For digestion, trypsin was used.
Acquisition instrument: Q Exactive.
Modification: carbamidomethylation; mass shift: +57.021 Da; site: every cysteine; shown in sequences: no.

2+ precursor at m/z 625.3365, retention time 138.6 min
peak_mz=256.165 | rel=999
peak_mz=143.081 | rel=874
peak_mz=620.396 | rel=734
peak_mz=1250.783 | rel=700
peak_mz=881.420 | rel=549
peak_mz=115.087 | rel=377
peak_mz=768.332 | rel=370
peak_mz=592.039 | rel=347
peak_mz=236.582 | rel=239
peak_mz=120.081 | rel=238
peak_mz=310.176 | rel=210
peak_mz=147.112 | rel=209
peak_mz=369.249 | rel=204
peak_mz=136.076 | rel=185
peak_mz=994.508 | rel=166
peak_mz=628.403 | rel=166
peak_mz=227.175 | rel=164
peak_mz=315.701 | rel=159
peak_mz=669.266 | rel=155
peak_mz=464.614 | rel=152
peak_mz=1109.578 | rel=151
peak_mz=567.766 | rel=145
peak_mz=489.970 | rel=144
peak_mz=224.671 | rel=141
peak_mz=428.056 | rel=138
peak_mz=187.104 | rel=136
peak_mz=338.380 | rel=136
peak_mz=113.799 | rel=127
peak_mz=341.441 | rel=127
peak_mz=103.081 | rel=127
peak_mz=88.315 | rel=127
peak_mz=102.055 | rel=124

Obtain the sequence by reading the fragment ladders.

Precursor m/z 625.3365 at 2+ works out to 1248.658 Da neutral mass.

y-ion series, C-terminus onward, starting at 19.018 (water plus a proton):
y1 147.112: +128.094 = K
y2 310.176: +163.064 = Y
y 669.266: +359.090 = an unassigned stretch
y 768.332: +99.066 = V
y 881.420: +113.088 = L/I
y 994.508: +113.088 = L/I
Going from the last y ion to the whole peptide (MH+): 255.16 = perhaps R + V (order unknown)

Stepping through the b ions from the N-terminus, beginning from a proton (1.007):
b 143.081: +142.074 = a gap consistent with A + A
b 256.165: +113.084 = L/I
b 369.249: +113.084 = L/I

From these steps alone: [gap 142.074]LLLV[gap 359.090]YK. Leu and Ile weigh the same, so both are written L.

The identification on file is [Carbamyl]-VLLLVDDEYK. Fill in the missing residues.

[Carbamyl]-V accounts for the 142.074 gap (calc. 142.074).
DDE accounts for the 359.090 gap (calc. 359.096).
The whole peptide comes to 1248.660 Da, against 1248.658 measured.

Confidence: high
Ions assigned:
- 102.055: imm(E)
- 115.087: a1
- 136.076: imm(Y)
- 143.081: b1
- 147.112: y1
- 227.175: int LL
- 256.165: b2
- 310.176: y2
- 369.249: b3
- 669.266: y5
- 768.332: y6
- 881.420: y7
- 994.508: y8